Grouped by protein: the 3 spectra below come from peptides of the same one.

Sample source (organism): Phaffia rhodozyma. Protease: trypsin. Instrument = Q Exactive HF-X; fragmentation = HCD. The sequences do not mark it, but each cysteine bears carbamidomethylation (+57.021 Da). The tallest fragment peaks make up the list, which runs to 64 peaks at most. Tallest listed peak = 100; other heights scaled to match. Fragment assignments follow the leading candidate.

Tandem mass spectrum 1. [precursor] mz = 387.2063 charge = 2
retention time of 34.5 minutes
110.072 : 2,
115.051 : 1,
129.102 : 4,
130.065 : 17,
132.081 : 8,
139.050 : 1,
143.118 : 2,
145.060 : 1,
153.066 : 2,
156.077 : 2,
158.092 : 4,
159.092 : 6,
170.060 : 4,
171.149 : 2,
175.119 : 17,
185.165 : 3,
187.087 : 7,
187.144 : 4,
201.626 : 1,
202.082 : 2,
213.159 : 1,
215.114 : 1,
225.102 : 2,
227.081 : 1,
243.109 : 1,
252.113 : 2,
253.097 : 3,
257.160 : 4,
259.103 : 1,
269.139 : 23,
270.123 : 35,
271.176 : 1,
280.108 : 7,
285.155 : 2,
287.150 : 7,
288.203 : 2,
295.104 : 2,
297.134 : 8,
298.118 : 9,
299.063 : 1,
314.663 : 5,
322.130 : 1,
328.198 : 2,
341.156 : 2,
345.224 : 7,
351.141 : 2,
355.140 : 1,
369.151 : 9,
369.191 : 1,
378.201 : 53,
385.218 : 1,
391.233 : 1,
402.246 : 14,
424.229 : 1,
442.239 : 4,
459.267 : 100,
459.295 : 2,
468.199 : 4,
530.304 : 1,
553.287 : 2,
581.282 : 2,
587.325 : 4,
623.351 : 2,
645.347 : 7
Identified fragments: 175.119 is y1 +R | 288.203 is y2 +L | 345.224 is y3 +G | 402.246 is y4 +G | 201.626 is y4++ | 459.267 is y5 +G | 645.347 is y6 +W | 158.092 is y1-NH3 | 271.176 is y2-NH3 | 328.198 is y3-NH3 | 385.218 is y4-NH3 | 442.239 is y5-NH3 | 314.663 is y6-NH3++ | 297.134 is b2-H2O | 298.118 is b2-NH3 | 355.140 is b3-NH3 | 468.199 is b5-H2O | 581.282 is b6-H2O | 287.150 is a2 | 378.201 is prec-H2O++ | 115.051 is int(GG) | 285.155 is int(GGGL) | 159.092 is immonium W
Top hit: QWGGGLR
P(correct): 99%
Not ruled out: none

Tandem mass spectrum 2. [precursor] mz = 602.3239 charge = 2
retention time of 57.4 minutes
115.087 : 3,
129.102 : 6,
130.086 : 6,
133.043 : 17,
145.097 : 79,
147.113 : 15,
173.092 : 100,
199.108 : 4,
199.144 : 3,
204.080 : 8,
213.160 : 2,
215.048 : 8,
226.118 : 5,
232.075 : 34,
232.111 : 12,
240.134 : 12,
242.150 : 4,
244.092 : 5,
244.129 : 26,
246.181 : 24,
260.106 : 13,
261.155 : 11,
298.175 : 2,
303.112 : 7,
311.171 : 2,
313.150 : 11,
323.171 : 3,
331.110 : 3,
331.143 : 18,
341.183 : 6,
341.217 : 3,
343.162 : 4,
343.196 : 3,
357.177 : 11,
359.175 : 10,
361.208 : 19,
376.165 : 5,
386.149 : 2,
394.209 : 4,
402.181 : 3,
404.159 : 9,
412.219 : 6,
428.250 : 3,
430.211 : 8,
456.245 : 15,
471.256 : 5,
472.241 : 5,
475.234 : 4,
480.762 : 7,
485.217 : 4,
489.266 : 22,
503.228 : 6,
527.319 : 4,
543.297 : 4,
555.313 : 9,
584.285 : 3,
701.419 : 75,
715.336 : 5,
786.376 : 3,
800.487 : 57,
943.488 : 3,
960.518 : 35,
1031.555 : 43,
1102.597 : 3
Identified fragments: 147.113 is y1 +K | 246.181 is y2 +V | 361.208 is y3 +D | 489.266 is y4 +Q | 701.419 is y6 +VL | 800.487 is y7 +V | 960.518 is y8 +C | 480.762 is y8++ | 1031.555 is y9 +A | 1102.597 is y10 +A | 173.092 is b2 +TA | 244.129 is b3 +A | 404.159 is b4 +C | 503.228 is b5 +V | 129.102 is y1-H2O | 130.086 is y1-NH3 | 343.196 is y3-H2O | 471.256 is y4-H2O | 472.241 is y4-NH3 | 943.488 is y8-NH3 | 226.118 is b3-H2O | 386.149 is b4-H2O | 485.217 is b5-H2O | 584.285 is b6-H2O | 145.097 is a2 | 376.165 is a4 | 475.234 is a5 | 199.144 is int(VV) | 204.080 is int(AC-CO) | 213.160 is int(VL) | 232.075 is int(AC) | 232.111 is int(CV-CO) | 242.150 is int(LQ) | 244.092 is int(QD) | 260.106 is int(CV) | 303.112 is int(AAC) | 331.143 is int(ACV) | 341.217 is int(VLQ) | 343.162 is int(QDV) | 357.177 is int(LQD) | 359.175 is int(CVV) | 402.181 is int(AACV) | 430.211 is int(ACVV) | 456.245 is int(VLQD) | 133.043 is immonium C(cam)
Top hit: TAACVVLQDVK
P(correct): 99%
Not ruled out: none

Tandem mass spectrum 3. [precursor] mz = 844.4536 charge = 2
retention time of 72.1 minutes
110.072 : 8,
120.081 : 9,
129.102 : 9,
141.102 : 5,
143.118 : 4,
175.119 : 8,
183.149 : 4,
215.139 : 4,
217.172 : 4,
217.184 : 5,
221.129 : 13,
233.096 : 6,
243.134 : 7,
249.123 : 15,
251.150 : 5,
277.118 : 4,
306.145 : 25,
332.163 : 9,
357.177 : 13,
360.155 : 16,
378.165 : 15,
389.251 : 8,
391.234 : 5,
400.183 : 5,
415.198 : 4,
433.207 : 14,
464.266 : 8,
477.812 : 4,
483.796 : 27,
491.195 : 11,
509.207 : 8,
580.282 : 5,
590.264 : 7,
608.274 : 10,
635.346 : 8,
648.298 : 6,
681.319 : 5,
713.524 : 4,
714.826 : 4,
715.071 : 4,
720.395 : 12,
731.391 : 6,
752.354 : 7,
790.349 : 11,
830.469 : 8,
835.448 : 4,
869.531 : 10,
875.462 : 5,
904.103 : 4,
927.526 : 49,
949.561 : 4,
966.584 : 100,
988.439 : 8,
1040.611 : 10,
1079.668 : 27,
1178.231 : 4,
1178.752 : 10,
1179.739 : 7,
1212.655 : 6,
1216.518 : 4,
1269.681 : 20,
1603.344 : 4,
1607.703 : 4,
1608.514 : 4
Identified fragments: 175.119 is y1 +R | 389.251 is y3 +LT | 830.469 is y7 | 927.526 is y8 +P | 464.266 is y8++ | 1040.611 is y9 +L | 1212.655 is y11 +GD | 1269.681 is y12 +G | 635.346 is y12++ | 720.395 is y14++ +GI | 249.123 is b2 +TF | 306.145 is b3 +G | 648.298 is b7 | 221.129 is a2 | 835.448 is prec-H2O++ | 120.081 is immonium F
Top hit: TFGIGGDLPPKTDLTR
P(correct): 99%
Not ruled out: none

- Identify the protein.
  60S ribosomal protein L8 (A0A0F7SPL4).

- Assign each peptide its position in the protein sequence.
  TFGIGGDLPPKTDLTR (35-50), TAACVVLQDVK (197-207), QWGGGLR (235-241).

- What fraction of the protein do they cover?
  13% coverage, from 34 of 267 residues.